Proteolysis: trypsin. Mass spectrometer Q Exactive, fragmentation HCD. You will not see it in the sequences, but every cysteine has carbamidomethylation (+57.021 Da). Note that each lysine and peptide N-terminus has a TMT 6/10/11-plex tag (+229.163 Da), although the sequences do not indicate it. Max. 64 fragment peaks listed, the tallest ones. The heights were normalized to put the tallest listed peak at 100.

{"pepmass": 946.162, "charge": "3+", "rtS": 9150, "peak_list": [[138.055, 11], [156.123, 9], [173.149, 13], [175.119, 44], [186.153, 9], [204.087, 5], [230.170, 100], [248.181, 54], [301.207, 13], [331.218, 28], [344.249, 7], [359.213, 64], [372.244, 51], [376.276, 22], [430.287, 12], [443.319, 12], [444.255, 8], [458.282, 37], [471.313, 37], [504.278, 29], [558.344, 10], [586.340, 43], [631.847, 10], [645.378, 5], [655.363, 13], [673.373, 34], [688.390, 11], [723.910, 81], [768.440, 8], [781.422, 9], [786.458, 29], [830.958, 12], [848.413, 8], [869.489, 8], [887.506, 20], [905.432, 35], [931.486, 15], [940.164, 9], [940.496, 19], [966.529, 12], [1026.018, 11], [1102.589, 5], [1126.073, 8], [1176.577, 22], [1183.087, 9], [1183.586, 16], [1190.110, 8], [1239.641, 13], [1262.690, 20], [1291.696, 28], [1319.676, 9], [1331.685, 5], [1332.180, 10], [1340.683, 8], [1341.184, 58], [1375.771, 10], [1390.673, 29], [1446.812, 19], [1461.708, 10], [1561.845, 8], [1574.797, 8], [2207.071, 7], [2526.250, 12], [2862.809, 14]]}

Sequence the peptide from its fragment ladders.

Charge 3+ and m/z 946.162 put the neutral mass of the precursor at 2835.464 Da.

Reading from the C-terminal end, the y series starts at water plus a proton (19.018):
y1 175.119: +156.101 = R
y(n) 504.278: +329.159 = an unresolved gap
y(n) 848.413: +344.135 = an unresolved gap
y(n) 905.432: +57.019 = G
y(n) 1262.690: +357.258 = K(+229.16)
y(n) 1375.771: +113.081 = L/I
y(n) 1446.812: +71.041 = A
y(n) 1561.845: +115.033 = D
Taking the last y ion from MH+ leaves 1274.63 = an unresolved gap

b ladder, read from the N-terminal end, beginning with a proton (1.007):
b1 359.213: +358.206 = a gap consistent with E, after taking off the terminal +229.16
b2 458.282: +99.069 = V
b3 586.340: +128.058 = Q
b4 673.373: +87.033 = S
b5 786.458: +113.085 = L/I
b6 887.506: +101.048 = T
b8 1176.577: +289.071 = a mass that would fit C(+57.02) + E
b10 1390.673: +214.096 = a mass that would fit D + V
b11 1461.708: +71.035 = A
b12 1574.797: +113.089 = L/I

Given the precursor mass, the b ion at 1176.577 and the y ion at 1561.845 break bonds that are 99.06 apart: V

These singly charged ions give only part of the sequence: <gap 358.206>VQSLT<gap 289.071>VDALKG<gap 344.135><gap 329.159>R. I and L are not distinguished.

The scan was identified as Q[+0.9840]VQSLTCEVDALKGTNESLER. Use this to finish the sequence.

358.206 Da is [+229.1629]-Q[+0.9840], whose residues add up to 358.206.
289.071 Da is C[+57.0215]E, whose residues add up to 289.073.
344.135 Da is TNE, whose residues add up to 344.133.
329.159 Da is SLE, whose residues add up to 329.159.
Calculated mass 2835.469 Da; observed 2835.464 Da.

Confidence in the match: high, 99%
Annotated peaks:
ion	m/z
intact tag	230.170
y(11)++	723.910
b(1)	359.213
y(1)	175.119
b(3)	586.340
b(2)	458.282
y(8)	905.432
b(4)	673.373
b(5)	786.458
y(4)	504.278
b(10)	1390.673
a(1)	331.218
b(8)	1176.577
b(6)	887.506
y(9)	1262.690
y(11)	1446.812
parent-NH3+++	940.496
b(4)-H2O	655.363
y(20)++	1239.641
y(13)++	830.958
a(2)	430.287
b(13)++	966.529
y(16)++	1026.018
y(10)++	688.390
b(11)	1461.708
y(9)++	631.847
a(3)	558.344
y(10)	1375.771
b(20)++ iso1	1332.180
parent-H2O+++	940.164
y(12)++	781.422
y(18)++	1126.073
y(12)	1561.845
b(12)	1574.797
b(6)-H2O	869.489
b(5)-H2O	768.440
y(7)	848.413
y(19)++	1190.110
a(4)	645.378
b(20)++	1331.685
b(16)++	1102.589